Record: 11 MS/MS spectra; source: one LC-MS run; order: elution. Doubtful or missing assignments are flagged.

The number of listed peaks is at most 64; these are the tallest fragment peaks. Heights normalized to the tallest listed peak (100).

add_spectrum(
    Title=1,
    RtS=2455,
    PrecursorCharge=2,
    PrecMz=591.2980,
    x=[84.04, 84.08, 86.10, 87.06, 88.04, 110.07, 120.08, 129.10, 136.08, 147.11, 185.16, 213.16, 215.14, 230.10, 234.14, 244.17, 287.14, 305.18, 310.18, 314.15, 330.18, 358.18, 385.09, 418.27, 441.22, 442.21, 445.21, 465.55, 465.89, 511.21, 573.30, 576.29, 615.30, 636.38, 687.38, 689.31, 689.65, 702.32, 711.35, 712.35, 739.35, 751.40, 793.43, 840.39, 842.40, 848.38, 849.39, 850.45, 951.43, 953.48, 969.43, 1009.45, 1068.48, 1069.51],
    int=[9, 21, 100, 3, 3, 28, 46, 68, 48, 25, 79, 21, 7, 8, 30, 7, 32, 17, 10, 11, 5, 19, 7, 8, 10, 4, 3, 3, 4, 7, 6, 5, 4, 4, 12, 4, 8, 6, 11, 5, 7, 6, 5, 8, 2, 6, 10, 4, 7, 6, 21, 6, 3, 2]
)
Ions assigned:
84.04,immonium E-18
84.08,immonium K-17
86.10,immonium L/I
87.06,immonium N
129.10,y1-18
136.08,immonium Y
147.11,y1
185.16,a2
213.16,b2
310.18,y2
441.22,y3
711.35,y6
840.39,y7
951.43,y8-18
969.43,y8
Peptide call: LVEEGNVMYK [very strong, 99%]
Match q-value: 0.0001
Precursor neutral mass: 1180.581 Da

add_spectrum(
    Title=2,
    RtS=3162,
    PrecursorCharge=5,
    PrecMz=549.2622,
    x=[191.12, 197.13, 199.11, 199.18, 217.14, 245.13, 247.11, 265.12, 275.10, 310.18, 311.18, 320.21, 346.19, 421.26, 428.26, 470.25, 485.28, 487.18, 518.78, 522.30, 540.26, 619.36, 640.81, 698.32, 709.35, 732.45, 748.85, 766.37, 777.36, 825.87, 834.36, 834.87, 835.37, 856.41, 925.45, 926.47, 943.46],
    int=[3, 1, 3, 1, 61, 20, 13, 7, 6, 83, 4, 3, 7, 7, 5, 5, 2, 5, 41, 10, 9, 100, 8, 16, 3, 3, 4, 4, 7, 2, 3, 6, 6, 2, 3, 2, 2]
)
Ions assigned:
265.12,a2
275.10,b2-18
346.19,y8^3+
470.25,y7^2+
487.18,b4-18
518.78,y8^2+
640.81,y10^2+
698.32,y11^2+
748.85,y12^2+
777.36,y13^2+
825.87,y14-18^2+
834.87,y14^2+
835.37,y14^2+ isotope
856.41,b8-18
Peptide call: EYDPLKAGSIDGTDEDPHDRAVWR [strong, 90%]
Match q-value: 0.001
Precursor neutral mass: 2741.275 Da

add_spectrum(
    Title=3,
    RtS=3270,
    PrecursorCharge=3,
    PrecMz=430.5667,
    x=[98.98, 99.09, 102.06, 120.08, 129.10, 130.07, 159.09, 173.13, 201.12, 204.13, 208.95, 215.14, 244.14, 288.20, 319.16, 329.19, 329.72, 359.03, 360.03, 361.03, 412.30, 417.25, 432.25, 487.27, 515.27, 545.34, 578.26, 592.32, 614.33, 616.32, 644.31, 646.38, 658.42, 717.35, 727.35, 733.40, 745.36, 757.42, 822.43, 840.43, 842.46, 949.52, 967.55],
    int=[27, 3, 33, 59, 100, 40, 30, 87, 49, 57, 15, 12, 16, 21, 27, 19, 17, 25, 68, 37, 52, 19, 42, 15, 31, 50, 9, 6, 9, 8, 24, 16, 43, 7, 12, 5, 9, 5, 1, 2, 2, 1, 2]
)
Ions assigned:
102.06,immonium E
129.10,y1-18
159.09,immonium W
204.13,y2
319.16,y3
329.19,b3
432.25,y4
487.27,a4
515.27,b4
616.32,a5
644.31,b5
646.38,y6
727.35,b6-18
745.36,b6
840.43,b7-18
Peptide call: RATWETILDGK [very strong, 99%]
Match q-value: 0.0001
Precursor neutral mass: 1288.678 Da

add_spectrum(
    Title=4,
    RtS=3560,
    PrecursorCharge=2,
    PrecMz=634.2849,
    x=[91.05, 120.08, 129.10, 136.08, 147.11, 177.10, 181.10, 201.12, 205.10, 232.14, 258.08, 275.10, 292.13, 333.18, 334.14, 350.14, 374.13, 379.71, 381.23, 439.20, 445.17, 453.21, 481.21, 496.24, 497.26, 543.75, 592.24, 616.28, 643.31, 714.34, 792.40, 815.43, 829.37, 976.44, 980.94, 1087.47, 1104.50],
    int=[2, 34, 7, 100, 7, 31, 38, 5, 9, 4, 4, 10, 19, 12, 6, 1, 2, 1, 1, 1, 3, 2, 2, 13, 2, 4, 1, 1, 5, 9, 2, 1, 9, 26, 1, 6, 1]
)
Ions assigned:
120.08,immonium F
129.10,y1-18
136.08,immonium Y
147.11,y1
275.10,b2-17
292.13,b2
333.18,y3
334.14,int FDA
350.14,int YGE
439.20,b3
481.21,int FDAF
496.24,y4
543.75,y9-18^2+
643.31,y5
714.34,y6
829.37,y7
976.44,y8
1087.47,y9-17
1104.50,y9
Peptide call: YQFDAFYGEK [very strong, 99%]
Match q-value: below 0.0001
Precursor neutral mass: 1266.555 Da

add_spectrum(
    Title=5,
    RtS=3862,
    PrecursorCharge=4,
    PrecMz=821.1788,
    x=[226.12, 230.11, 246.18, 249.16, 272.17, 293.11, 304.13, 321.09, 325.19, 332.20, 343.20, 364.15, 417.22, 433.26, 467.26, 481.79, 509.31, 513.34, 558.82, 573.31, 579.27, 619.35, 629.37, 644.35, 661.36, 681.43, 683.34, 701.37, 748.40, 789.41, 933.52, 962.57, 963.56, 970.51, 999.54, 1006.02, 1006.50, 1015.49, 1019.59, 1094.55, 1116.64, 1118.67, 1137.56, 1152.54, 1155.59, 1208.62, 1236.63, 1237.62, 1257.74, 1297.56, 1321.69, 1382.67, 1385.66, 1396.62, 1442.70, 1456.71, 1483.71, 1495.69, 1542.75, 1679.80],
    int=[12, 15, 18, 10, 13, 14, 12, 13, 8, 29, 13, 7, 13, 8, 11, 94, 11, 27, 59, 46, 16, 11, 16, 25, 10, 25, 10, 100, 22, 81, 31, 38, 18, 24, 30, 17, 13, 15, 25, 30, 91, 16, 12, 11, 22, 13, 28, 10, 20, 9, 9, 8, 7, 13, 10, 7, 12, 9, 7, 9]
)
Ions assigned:
226.12,int APG
246.18,y2
325.19,int PVGA
332.20,b3
433.26,y9^2+
481.79,y10^2+
513.34,y5
558.82,y12^2+
681.43,y7
962.57,y10
1019.59,y11
1116.64,y12
1382.67,b13
1483.71,b14
Peptide call: AFLYESATQASGRTPVGAEQTPGPPSPAPGLVK [strong, 90%]
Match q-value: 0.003
Precursor neutral mass: 3280.686 Da

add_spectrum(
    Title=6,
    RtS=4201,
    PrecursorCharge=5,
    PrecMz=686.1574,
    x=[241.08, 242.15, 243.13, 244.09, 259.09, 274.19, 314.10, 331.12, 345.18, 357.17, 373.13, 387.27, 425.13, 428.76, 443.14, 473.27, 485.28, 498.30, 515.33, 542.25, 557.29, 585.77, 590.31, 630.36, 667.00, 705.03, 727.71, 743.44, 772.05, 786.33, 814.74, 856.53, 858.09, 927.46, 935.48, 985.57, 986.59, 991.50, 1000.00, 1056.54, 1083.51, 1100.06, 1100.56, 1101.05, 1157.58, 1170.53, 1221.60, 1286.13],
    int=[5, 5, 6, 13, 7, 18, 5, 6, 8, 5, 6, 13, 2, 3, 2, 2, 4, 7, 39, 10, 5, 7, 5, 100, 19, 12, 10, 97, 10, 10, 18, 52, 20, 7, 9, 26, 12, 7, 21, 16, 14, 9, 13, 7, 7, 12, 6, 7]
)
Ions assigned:
241.08,int EE-18
242.15,int QL
243.13,int LE
244.09,int NE
259.09,int EE
274.19,y2
331.12,int SNE
345.18,b3
357.17,int LDQ
373.13,int NEE
387.27,y3
428.76,y7^2+
473.27,b4
498.30,y4-17
515.33,y4
557.29,b14^3+
590.31,b15^3+
630.36,y5
667.00,b17^3+
743.44,y6
814.74,b21^3+
856.53,y7
935.48,b16^2+
985.57,y8
1000.00,b17^2+
1056.54,b18^2+
1100.06,b19^2+
1100.56,b19^2+ isotope
1221.60,b21^2+
1286.13,b22^2+
Peptide call: KTDKPRLEDKDDLDVTELSNEELLDQLVR [very strong, 99%]
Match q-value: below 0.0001
Precursor neutral mass: 3425.751 Da

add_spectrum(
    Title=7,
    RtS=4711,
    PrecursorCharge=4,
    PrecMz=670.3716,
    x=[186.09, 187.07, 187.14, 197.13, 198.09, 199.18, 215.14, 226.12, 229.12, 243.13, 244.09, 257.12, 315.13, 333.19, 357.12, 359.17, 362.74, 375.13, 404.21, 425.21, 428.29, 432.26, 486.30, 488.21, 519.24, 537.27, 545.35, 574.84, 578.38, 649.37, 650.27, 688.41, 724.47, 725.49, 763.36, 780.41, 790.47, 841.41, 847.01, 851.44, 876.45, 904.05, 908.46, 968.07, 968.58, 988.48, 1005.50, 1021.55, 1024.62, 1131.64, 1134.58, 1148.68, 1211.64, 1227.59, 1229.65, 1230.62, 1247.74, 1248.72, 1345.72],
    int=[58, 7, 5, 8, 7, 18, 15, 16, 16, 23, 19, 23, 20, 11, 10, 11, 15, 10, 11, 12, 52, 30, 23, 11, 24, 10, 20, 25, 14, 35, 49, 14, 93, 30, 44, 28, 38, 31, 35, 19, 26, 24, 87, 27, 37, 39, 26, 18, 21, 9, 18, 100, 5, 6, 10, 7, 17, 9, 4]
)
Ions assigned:
186.09,b2
257.12,b3
315.13,int AEN
357.12,int ENM-18
359.17,int NML
362.74,y7^2+
375.13,int ENM
425.21,int PQAQ
428.29,y4
432.26,int GFKV
488.21,int ENML
574.84,y11^2+
724.47,y7
790.47,y15^2+
847.01,y16^2+
968.07,y18^2+
968.58,y18^2+ isotope
1024.62,y19^2+
1148.68,y11
Peptide call: NAAENMLEILGFKVPQAQPAKPALK [strong, 90%]
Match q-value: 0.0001
Precursor neutral mass: 2677.457 Da
Looks chimeric with: EKVGEVTYVELLMDAEGK [z=3] - y4 404.21, y5 519.24, y7 763.36, y8 876.45, y9 1005.50, b10 1134.58

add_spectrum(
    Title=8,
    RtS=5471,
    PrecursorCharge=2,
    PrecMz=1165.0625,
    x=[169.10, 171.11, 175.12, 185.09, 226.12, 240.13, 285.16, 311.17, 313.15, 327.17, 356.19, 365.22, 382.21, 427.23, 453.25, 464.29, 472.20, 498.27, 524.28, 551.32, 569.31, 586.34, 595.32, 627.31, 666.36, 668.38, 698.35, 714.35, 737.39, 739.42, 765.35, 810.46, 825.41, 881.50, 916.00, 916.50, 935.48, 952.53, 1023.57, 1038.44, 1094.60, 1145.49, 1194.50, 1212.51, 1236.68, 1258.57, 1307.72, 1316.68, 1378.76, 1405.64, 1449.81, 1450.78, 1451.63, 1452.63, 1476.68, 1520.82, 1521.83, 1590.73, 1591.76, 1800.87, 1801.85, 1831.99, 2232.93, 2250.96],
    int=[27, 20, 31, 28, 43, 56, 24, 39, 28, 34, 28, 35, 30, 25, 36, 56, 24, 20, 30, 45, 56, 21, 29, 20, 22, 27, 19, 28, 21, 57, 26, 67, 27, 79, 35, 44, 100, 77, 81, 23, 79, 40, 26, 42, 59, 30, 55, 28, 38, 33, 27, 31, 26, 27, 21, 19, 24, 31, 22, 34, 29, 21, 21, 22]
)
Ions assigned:
171.11,b2
240.13,b3-18
327.17,b4-18
1145.49,y12
1258.57,y13
1405.64,y14
1476.68,y15
1590.73,y16
1800.87,y18
Peptide call: GISSPSPINAFLSVDHLGGGGESM [strong, 90%]
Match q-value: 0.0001
Precursor neutral mass: 2328.110 Da

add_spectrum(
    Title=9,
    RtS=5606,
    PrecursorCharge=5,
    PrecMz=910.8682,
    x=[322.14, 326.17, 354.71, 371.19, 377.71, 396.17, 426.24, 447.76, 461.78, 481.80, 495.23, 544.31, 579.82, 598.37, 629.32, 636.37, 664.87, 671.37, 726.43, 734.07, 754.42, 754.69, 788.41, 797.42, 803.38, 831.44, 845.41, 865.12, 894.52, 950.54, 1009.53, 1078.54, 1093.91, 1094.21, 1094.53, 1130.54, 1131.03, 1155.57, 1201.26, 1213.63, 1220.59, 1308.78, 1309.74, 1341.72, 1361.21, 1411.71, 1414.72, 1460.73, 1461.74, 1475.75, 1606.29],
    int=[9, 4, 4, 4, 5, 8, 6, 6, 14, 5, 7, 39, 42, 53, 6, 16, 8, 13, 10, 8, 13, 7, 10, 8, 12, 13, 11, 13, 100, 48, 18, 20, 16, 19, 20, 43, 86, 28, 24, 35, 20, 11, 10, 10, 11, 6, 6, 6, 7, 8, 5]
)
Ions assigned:
371.19,b3
377.71,b6^2+
426.24,b7^2+
447.76,y8^2+
544.31,b9^2+
579.82,b10^2+
598.37,y5
636.37,b11^2+
664.87,b12^2+
671.37,y12^2+
726.43,y6
754.42,b6
894.52,y8
950.54,b8
1213.63,y11
1341.72,y12
1361.21,b23^2+
Peptide call: LQEIRNPVHAIGLLIREMDYETEVEMEKGFDPAQPLNVR [strong, 90%]
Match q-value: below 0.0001
Precursor neutral mass: 4549.305 Da

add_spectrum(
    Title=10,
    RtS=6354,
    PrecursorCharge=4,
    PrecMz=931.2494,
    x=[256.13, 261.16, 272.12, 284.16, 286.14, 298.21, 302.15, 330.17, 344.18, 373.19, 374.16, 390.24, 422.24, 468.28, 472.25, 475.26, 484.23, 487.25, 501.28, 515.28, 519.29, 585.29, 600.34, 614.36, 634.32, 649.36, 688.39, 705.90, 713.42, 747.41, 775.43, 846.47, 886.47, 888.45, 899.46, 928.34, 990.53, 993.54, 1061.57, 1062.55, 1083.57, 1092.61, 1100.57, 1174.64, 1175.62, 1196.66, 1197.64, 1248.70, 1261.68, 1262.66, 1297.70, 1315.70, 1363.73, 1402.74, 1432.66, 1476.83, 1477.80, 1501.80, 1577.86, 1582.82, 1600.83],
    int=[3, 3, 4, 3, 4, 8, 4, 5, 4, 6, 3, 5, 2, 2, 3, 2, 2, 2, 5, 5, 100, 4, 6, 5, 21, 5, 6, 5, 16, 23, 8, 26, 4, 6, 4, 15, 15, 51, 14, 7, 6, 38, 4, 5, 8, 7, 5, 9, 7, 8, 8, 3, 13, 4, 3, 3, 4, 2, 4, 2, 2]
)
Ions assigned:
374.16,b4
390.24,y4
487.25,y10-17^2+
600.34,y6-17
688.39,y7
775.43,y8
886.47,y9-17
990.53,y10
1061.57,y11
1092.61,y23^2+
1174.64,y12
1261.68,y13
Peptide call: TSANPLTTLSSHLSQQLAVAAGLAQSLASQSANISGVK [weak, 60%]
Precursor neutral mass: 3720.968 Da

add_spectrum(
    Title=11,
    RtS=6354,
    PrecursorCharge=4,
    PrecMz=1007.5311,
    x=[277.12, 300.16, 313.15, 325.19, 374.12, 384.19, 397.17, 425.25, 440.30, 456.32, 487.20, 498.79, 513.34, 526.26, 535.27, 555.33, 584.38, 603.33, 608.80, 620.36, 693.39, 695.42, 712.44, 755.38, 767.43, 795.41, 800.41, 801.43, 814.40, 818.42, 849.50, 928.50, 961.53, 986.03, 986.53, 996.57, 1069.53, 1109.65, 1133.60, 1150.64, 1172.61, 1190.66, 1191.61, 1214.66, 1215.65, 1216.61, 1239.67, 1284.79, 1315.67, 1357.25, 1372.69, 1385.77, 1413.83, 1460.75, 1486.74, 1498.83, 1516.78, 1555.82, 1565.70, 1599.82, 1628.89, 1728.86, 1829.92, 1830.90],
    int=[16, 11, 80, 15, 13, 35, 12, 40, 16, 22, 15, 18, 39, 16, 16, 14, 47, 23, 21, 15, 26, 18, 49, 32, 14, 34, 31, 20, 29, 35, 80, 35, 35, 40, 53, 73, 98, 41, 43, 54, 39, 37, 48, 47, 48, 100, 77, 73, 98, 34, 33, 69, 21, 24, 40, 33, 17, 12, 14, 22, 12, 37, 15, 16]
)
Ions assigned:
277.12,int FE
313.15,b4
325.19,int AGPV
384.19,b5
425.25,y8^2+
456.32,y4
498.79,y9^2+
513.34,y5
526.26,b11-18^2+
535.27,b11^2+
555.33,y10^2+
584.38,y6
608.80,b12^2+
693.39,y12^2+
695.42,y7-17
712.44,y7
800.41,b16^2+
849.50,y8
986.03,y17^2+
986.53,y17^2+ isotope
996.57,y9
1069.53,b11
1109.65,y10
1214.66,y21^2+
1216.61,b12
1315.67,b13
1372.69,b14
1385.77,y12
1486.74,b15
1498.83,y13
1599.82,b16
1728.86,b17
1829.92,b18
Peptide call: (ac)-GAAAAEADRTLFVGNLETKVTEELLFELFHQAGPVIK [very strong, 99%]
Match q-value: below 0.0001
Precursor neutral mass: 4026.095 Da

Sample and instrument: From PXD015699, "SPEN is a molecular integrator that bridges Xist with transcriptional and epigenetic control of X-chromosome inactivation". The sample under study is from Mus musculus. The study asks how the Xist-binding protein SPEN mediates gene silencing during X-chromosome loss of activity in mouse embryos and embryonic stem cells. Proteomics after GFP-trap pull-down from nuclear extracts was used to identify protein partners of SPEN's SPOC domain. Nuclear extracts from 50 million cells, sonication and Benzonase digestion, overnight GFP-trap magnetic agarose immunoprecipitation, five washes. Experimental condition: material: nuclear extract; extract: GFP-trap immunoprecipitate. The proteins were cleaved with trypsin. MS/MS on Q Exactive HF-X, fragmentation by HCD.